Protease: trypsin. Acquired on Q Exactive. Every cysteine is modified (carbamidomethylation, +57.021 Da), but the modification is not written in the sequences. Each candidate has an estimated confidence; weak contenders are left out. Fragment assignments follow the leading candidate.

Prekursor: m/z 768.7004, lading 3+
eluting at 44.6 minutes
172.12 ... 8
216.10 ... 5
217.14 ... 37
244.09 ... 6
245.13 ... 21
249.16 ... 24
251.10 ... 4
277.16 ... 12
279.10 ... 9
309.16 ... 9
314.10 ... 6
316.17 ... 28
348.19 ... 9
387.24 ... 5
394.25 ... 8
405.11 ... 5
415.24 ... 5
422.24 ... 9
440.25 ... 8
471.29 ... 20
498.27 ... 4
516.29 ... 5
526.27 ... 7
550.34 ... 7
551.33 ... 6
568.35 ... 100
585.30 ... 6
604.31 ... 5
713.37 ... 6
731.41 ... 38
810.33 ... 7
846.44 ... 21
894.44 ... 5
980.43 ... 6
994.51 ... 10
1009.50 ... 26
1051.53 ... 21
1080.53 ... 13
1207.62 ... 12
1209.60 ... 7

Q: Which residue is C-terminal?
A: K, lysine.

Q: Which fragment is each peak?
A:
ion	m/z
y4	471.29
y5 +P	568.35
y6 +Y	731.41
y7 +D	846.44
y8 +Y	1009.50
y9 +A	1080.53
b2 +ML	245.13
b3 +A	316.17
b4 +V	415.24
b5 +T	516.29
b8 +SQY	894.44
b7-18	713.37
a2	217.14
a4	387.24
int(SQ)	216.10
int(NE)	244.09
int(YS)	251.10
int(YD)	279.10
int(PPN)	309.16
int(PPNI)	422.24

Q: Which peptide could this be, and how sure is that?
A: MLAVTSQYSNEAYDYPPNIK (99%)

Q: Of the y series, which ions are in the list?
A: y4, y5, y6, y7, y8 and y9.

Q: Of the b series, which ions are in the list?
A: b2, b3, b4, b5 and b8.

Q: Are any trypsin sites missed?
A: The peptide contains none.

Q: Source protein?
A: BAR domain-containing protein (FUG_LOCUS511941, A0A679NUG2, Gibberella zeae), residues 69 to 88.